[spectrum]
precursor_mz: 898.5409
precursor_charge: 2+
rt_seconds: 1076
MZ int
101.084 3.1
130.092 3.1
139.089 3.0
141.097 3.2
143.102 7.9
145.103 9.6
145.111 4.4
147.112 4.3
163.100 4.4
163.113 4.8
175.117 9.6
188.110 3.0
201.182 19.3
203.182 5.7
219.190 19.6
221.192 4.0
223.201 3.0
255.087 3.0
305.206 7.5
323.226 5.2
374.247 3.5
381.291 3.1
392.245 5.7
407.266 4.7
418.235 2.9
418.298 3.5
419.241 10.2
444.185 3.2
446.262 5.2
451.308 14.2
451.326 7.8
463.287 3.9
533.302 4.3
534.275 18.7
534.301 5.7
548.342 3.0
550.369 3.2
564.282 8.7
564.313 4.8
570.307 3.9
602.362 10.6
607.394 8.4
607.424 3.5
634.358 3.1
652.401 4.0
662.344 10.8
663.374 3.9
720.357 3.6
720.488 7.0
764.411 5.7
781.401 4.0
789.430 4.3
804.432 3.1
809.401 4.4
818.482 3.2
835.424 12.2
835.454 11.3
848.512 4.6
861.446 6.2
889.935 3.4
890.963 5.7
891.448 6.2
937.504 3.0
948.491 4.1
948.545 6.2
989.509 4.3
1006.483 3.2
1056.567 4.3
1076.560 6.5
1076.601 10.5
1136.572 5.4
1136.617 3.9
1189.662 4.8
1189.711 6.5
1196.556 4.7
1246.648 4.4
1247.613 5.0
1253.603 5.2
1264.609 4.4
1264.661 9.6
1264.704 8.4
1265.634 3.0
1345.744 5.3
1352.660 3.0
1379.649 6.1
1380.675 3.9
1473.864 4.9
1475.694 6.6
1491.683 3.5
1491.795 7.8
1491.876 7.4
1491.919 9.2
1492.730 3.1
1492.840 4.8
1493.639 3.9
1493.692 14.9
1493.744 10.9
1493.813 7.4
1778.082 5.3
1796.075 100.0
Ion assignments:
y1+: 451.326
y4+: 720.488
b1+: 392.245
b3+: 564.282
b4+: 663.374
b5+: 764.411
b6+: 835.454
b7+: 948.545
b8+: 1076.601
b9+: 1189.662
b11+: 1345.744
parent+: 1796.075
Call: [+304.2054]-SGDVTALQIGVK[+304.2054]
Chance of being right: 90%
Alternative assignments: n/a
Modified residues: an iTRAQ 8-plex tag on the N-terminus and an iTRAQ 8-plex tag on K12
Precursor error: +0.4 ppm
Share of listed intensity explained: 26%
From protein: peptidylprolyl isomerase (Ahy_A04g019837, A0A445DGQ0)
Protein's organism: Arachis hypogaea
Observed mass: 1795.067 Da
Order not fixed by the main ion series: G2-D3, G10-V11

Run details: Organism of origin: Arachis hypogaea. The digest was prepared with trypsin. For these measurements the instrument was TripleTOF 5600.